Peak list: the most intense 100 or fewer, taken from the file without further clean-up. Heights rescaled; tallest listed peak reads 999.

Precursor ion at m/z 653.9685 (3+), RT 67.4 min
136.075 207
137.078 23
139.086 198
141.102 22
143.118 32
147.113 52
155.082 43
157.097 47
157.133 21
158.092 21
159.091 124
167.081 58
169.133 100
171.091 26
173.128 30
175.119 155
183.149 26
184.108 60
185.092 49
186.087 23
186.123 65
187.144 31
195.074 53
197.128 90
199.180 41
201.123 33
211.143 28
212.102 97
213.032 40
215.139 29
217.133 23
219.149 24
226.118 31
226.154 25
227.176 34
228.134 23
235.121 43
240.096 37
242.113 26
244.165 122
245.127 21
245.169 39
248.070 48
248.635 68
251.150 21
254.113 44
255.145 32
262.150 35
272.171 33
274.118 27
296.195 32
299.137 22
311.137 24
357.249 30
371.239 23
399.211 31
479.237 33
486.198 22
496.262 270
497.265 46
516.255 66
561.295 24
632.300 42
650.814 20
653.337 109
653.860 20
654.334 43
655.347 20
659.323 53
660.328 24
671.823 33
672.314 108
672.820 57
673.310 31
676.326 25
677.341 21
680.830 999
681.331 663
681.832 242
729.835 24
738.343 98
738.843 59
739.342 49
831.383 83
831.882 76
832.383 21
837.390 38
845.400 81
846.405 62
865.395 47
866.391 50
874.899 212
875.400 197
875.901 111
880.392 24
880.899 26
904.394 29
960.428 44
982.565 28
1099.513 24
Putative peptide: (cam)-GPSWDPFRDWYPHSR [likely, 75%]
Precursor neutral mass: 1958.884 Da
Peak annotations: 136.075: imm Y; 137.078: imm Y 13C; 157.097: PS-CO internal; 158.092: y1-NH3; 159.091: imm W; 167.081: PS-H2O internal; 175.119: y1; 184.108: a2; 185.092: PS internal; 212.102: b2; 235.121: PH internal; 245.127: y2-NH3; 248.635: y4++; 262.150: y2; 274.118: SW internal; 299.137: b3; 399.211: y3; 479.237: y4-NH3; 486.198: PSWD internal; 496.262: y4; 497.265: y4 13C; 516.255: DPFR internal; 632.300: y9++; 659.323: y5; 660.328: y5 13C; 671.823: y10-H2O++; 672.314: y10-NH3++; 672.820: y10-NH3++ 13C; 680.830: y10++; 681.331: y10++ 13C; 681.832: y10++ 13C2; 729.835: y11-NH3++; 738.343: y11++; 738.843: y11++ 13C; 739.342: y11++ 13C2; 831.383: y12++; 831.882: y12++ 13C; 832.383: y12++ 13C2; 845.400: y6; 846.405: y6 13C; 865.395: PFRDWY internal; 866.391: y13-NH3++; 874.899: y13++; 875.400: y13++ 13C; 875.901: y13++ 13C2; 960.428: y7; 1099.513: y8-NH3

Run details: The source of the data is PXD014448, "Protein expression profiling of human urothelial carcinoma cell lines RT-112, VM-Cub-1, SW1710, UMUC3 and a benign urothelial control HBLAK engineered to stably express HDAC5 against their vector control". Source species: Homo sapiens. Experimental condition: strain: SW1710; material: cultured cells; genotype: empty vector control; health: urothelial carcinoma; medium: DMEM GlutaMAX with 10% fetal calf serum. Digestion of the proteins employed trypsin. Instrument and fragmentation method: Q Exactive, HCD.